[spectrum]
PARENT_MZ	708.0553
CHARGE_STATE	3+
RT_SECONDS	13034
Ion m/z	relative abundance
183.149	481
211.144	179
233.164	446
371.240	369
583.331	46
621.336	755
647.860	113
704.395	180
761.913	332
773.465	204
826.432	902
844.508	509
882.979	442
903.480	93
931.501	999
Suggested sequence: FLPLEDIEAIELRPDVPR (probable)
Mods: none
Calculated mass: 2121.1470 Da
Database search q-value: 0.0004
Measured neutral mass: 2121.144 Da
Residues the ladder does not order: F1-L2, E8-D15, V16-R18
Marked peaks: int. LP-CO (183.149), int. LP (211.144), a2 (233.164), y3 (371.240), y16+++ (621.336), y11++ (647.860), y12++ (704.395), y13++ (761.913), y14++ (826.432), y15++ (882.979), y16++ (931.501)

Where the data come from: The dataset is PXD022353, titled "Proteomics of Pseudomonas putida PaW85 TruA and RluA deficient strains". organism=Pseudomonas putida KT2440. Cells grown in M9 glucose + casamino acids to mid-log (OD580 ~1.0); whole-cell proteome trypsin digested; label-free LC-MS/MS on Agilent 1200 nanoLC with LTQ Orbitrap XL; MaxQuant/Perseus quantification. Experimental condition: strain: PaW85 (KT2440 isogenic); material: whole cells; genotype: rluA deletion; medium: M9 glucose + casamino acids; time: mid-log phase. Cleavage enzyme: trypsin. The instrument was LTQ Orbitrap XL.